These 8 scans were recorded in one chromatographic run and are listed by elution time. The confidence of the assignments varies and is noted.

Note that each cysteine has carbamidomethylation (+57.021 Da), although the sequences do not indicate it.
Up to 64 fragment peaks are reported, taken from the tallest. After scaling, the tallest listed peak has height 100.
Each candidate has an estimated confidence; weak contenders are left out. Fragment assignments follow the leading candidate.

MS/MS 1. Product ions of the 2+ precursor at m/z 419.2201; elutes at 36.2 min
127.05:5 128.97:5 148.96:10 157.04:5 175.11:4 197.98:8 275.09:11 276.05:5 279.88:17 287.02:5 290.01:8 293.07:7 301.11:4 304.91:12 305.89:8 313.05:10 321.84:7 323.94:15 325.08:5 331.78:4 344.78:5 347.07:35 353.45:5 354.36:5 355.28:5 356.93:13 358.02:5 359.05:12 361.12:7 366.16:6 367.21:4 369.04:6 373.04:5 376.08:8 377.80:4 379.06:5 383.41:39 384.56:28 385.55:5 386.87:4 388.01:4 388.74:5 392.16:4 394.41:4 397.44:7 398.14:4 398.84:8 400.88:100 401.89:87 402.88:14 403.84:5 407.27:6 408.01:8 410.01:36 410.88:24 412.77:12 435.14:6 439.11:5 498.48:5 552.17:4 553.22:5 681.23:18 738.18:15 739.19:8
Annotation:
- y3 +YEK, 439.11
- y4 +I, 552.17
- y5 +E, 681.23
- y6 +G, 738.18
- b2 +VG, 157.04
- b4 +EI, 398.84
- prec-H2O++, 410.01
- y6 isotope, 739.19
Best hit: VGEIYEK
Reliability: leaning

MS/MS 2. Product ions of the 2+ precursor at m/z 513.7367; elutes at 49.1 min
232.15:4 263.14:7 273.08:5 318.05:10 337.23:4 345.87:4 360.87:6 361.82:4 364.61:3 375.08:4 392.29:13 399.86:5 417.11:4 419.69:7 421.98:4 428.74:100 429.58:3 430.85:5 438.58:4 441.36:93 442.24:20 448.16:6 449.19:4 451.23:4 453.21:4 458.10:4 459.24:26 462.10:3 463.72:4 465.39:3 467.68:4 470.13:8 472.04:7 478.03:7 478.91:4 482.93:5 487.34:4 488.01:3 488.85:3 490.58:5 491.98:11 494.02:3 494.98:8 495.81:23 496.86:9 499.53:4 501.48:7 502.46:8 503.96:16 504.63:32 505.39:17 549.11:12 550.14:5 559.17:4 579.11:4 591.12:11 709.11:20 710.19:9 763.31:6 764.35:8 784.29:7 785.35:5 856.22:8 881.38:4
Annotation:
- y2 +GR, 232.15
- y4 +SE, 448.16
- y5 +T, 549.11
- y6 +C, 709.11
- y7 +F, 856.22
- y7++, 428.74
- b3 +GLF, 318.05
- b4 +C, 478.03
- b5 +T, 579.11
- prec-H2O++, 504.63
- y5 isotope, 550.14
- y6 isotope, 710.19
Best hit: GLFCTSEGR
Reliability: fairly confident

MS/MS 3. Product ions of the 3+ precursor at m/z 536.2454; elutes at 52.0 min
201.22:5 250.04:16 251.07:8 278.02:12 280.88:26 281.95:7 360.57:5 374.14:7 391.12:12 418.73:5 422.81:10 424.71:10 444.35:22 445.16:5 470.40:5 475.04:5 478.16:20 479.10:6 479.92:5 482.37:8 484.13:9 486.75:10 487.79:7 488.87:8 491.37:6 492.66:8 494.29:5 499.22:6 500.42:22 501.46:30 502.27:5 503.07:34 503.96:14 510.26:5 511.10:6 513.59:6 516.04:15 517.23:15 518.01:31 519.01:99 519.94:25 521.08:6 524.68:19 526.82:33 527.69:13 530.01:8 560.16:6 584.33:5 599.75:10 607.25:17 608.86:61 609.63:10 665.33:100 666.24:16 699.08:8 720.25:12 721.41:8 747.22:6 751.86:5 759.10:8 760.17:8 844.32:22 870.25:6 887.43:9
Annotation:
- y4, 517.23
- y8++, 478.16
- y10++ +FD, 608.86
- y11++ +I, 665.33
- b2 +NY, 278.02
- b3 +I, 391.12
- b8++, 488.87
- y4-H2O, 499.22
- b3-NH3, 374.14
- a2, 250.04
Best hit: NYIFDGHENDNIR
Reliability: confident

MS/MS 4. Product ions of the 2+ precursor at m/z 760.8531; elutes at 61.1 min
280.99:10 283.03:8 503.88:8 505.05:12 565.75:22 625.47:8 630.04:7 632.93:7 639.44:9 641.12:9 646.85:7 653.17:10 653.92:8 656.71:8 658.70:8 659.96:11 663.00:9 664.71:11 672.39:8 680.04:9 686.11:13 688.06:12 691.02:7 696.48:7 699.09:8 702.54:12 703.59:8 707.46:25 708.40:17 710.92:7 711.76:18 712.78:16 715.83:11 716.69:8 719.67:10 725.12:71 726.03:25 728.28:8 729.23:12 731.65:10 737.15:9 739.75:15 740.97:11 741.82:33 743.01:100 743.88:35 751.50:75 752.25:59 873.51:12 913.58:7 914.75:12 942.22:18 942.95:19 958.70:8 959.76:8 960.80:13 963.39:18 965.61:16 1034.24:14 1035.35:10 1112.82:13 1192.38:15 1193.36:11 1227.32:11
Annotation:
- y5, 686.11
- y7 +NY, 963.39
- y8 +A, 1034.24
- y10 +GT, 1192.38
- y11++ +L, 653.17
- b8, 672.39
- b12, 1227.32
- prec-H2O++, 751.50
- y8 isotope, 1035.35
- y10 isotope, 1193.36
Best hit: GSALGTANYNYDFK
Reliability: fairly confident

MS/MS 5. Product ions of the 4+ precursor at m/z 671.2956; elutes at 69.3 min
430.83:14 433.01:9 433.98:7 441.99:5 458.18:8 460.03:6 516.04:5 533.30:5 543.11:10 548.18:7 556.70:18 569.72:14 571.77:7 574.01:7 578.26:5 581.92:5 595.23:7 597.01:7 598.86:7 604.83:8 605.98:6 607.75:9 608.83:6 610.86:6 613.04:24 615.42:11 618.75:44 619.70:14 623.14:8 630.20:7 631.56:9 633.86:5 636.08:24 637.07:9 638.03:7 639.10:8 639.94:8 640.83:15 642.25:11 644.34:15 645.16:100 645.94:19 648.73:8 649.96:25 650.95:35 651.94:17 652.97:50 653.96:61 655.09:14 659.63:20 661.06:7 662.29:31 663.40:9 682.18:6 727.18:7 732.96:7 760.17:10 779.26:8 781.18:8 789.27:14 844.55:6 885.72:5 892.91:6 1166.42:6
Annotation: -
Best hit: no peptide assigned

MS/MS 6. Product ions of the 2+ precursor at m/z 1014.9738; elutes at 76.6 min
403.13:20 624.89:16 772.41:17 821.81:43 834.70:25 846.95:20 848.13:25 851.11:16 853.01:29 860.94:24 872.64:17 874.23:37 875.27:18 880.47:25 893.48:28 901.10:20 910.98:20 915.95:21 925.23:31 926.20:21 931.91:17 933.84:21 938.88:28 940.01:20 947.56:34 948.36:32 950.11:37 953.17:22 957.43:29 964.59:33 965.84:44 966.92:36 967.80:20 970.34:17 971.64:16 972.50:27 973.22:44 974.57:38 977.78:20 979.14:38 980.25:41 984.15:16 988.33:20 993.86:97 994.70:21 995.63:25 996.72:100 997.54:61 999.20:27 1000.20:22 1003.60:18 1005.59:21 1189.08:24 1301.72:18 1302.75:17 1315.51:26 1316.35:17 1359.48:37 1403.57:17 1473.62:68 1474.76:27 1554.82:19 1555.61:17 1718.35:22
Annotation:
- y6, 874.23
- y7 +V, 973.22
- y10 +DNI, 1315.51
- y12 +SA, 1473.62
- y6 isotope, 875.27
- y10 isotope, 1316.35
- y12 isotope, 1474.76
Best hit: INSGAISADNIVDCYNFR
Reliability: fairly confident

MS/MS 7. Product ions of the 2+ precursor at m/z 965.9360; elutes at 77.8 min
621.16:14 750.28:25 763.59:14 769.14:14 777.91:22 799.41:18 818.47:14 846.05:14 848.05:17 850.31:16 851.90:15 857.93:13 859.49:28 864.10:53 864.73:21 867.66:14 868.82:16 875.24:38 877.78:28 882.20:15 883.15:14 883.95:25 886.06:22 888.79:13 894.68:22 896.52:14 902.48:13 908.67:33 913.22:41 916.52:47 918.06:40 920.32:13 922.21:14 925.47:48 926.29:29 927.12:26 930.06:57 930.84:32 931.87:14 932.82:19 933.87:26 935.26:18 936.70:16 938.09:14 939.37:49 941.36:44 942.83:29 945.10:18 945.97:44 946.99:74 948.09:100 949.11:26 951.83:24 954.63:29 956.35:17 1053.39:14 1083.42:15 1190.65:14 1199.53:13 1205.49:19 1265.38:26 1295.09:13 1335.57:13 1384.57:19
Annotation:
- y6, 621.16
- y7 +E, 750.28
- y8 +Y, 913.22
- y10 +GL, 1083.42
- y12 +WD, 1384.57
Best hit: GSIDSSWDGLYESVNSSK
Reliability: fairly confident

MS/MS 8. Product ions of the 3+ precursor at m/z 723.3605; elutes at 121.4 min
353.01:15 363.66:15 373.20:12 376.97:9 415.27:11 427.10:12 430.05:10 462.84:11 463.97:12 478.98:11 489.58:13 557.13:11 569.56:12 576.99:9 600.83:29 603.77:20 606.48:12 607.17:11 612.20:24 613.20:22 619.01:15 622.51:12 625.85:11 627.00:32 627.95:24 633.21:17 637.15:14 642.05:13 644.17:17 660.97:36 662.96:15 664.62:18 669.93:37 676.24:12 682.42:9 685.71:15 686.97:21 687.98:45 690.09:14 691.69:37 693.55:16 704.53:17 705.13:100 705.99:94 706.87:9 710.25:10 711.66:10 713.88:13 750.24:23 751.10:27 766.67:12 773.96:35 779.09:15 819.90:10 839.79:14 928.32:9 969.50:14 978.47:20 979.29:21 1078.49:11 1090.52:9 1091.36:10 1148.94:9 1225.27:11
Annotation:
- y5, 612.20
- y9, 1090.52
- y13++, 766.67
- b5, 637.15
- b6 +I, 750.24
- b9 +SQL, 1078.49
- b13++, 779.09
Best hit: NVYLFISQLYSDIYNMGK
Reliability: fairly confident

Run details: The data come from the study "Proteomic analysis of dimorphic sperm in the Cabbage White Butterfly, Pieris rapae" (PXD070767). Sample origin: Pieris rapae rapae. The protein sample was treated with trypsin for digestion. Tandem mass spectra were obtained on Orbitrap Fusion Lumos by means of CID fragmentation. Fragment m/z values are accurate only to about 0.5.